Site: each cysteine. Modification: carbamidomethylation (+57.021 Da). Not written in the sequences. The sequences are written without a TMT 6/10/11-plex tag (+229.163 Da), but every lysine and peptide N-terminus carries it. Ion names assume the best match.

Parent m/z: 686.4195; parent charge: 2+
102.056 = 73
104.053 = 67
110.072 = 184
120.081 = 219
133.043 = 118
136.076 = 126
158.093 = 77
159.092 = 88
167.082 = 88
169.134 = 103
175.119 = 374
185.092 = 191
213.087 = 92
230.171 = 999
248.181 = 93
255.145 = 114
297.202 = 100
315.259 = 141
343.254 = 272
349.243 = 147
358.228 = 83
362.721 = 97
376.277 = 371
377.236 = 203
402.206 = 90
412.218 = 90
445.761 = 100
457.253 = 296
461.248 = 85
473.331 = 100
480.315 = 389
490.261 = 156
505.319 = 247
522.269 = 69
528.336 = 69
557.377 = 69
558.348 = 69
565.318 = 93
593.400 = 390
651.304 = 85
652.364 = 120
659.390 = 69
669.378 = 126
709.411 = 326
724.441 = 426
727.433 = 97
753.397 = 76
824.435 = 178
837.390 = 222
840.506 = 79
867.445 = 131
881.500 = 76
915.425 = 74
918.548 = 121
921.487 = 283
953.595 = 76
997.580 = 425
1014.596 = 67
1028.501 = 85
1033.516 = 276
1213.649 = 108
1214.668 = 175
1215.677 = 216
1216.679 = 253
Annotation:
120.081	Imm-F
158.093	y1-17
175.119	y1
230.171	cleaved tag
358.228	b1
402.206	y3-17
528.336	b3
709.411	b5-18
727.433	b5
840.506	b6
953.595	b7
997.580	y9-17
1014.596	y9
Possible identities:
  QAVAQILPFR	99%
PTMs: only the fixed ones; Bond coverage: 6 of 9; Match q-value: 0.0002; Protein's organism: Rattus norvegicus; Precursor neutral mass: 1370.824 Da; Order not fixed by the main ion series: A2-V3, A4-Q5, P8-F9
Probable second peptide in the scan: ATYSTNCPVWEEAFR [z=3] - y4 522.269, b3 565.318, y5 651.304, b5 753.397, y6 837.390

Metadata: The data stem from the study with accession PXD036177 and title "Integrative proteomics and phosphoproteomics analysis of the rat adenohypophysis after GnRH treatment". The sample originates from Rattus norvegicus. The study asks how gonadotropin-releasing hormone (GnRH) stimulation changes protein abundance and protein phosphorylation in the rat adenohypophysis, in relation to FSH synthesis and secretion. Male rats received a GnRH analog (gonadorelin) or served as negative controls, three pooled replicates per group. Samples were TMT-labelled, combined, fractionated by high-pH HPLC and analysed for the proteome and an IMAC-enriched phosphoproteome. Conditions of this sample: material: adenohypophysis; multiplexed conditions: negative control and GnRH (gonadorelin) treated. Proteins were digested with trypsin. Fragmentation was carried out by HCD, with Q Exactive HF as the instrument.